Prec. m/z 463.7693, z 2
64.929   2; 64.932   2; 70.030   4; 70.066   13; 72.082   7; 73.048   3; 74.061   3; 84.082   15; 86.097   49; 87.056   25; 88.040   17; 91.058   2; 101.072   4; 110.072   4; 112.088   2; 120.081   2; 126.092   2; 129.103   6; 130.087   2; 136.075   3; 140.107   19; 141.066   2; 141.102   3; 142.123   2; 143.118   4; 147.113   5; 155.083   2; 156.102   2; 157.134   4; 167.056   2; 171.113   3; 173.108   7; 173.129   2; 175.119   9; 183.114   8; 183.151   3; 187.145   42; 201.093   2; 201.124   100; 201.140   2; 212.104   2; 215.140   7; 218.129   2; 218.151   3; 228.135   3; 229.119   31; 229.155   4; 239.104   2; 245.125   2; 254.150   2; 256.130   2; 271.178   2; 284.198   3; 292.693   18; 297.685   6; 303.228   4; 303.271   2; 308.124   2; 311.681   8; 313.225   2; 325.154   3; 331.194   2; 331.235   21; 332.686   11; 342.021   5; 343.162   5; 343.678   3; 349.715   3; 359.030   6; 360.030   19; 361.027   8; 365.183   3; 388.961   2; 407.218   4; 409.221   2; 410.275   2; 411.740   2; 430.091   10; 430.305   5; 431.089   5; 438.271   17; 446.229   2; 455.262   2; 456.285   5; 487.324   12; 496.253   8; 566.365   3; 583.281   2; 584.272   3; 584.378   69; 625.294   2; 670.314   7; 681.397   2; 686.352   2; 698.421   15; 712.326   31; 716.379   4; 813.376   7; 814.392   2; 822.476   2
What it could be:
1. DLNPGVK[+56.0262]K (prob. 0.90)
Mods: propionylation on K7 | Elemental formula: C41H71N11O13 | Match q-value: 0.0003 | Protein match: LIM and cysteine-rich domains protein 1 (LMCD1, Q9NZU5) | Precursor neutral mass: 925.524 Da | Residues the ladder does not order: D1-L2
Ions assigned: 201.124 is a2, 584.378 is y5, 86.097 is immonium L/I, 229.119 is b2, 87.056 is immonium N, 331.235 is y2, 292.693 is y5 2+, 88.040 is a1, 438.271 is int PGVK[+56.0262], 84.082 is immonium K-NH3, 698.421 is y6, 70.066 is immonium P, 487.324 is y4, 72.082 is immonium V, 129.103 is y1-H2O, 430.305 is y3, 343.162 is b3, 147.113 is y1, 228.135 is int LN, 349.715 is y6 2+, 284.198 is int VK[+56.0262], 325.154 is b3-H2O, 313.225 is y2-H2O, 130.087 is y1-NH3, 681.397 is y6-NH3, 155.083 is int PG, 212.104 is int NP, 254.150 is int PGV

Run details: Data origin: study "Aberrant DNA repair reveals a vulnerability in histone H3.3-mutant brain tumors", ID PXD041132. Derived from Homo sapiens. The sample: strain: U2OS; material: cells (histone gel bands from total extract). Peptides were generated by digestion with trypsin. Acquired on Q Exactive HF with HCD.